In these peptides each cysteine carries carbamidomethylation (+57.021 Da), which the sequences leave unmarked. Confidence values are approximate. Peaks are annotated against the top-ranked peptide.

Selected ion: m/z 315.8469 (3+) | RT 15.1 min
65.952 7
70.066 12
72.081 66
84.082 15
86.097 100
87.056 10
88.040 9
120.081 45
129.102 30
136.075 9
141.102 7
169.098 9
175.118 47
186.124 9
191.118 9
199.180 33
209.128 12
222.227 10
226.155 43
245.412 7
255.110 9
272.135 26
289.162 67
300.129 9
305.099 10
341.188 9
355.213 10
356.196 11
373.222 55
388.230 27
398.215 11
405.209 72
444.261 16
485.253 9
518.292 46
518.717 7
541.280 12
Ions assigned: {"y1+": 175.118, "y2+": 289.162, "y3+": 388.230, "b2+": 226.155, "b3+": 373.222, "b4+": 444.261, "y2-NH3+": 272.135, "b2-NH3+": 209.128, "b3-H2O+": 355.213, "b3-NH3+": 356.196, "b5-NH3+": 541.280, "immonium P": 70.066, "immonium V": 72.081, "immonium K-NH3": 84.082, "immonium N": 87.056, "immonium F": 120.081}
Possible peptides:
1. KPFANVNR | 0.99
Formula: C42H68N14O11
Calculated monoisotopic mass: 944.5192 Da
Mass error: -0.3 ppm
Explained intensity: 53%
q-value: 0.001
Precursor neutral mass: 944.519 Da
Stretches of unproven order: K1-P2

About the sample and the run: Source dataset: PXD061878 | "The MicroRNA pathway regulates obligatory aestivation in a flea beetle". The sample analysed here came from Psylliodes chrysocephalus. The sample: material: whole body, adult females (pool of 4). Proteins were subjected to digestion with trypsin. Fragment spectra were generated by HCD and measured on Q Exactive.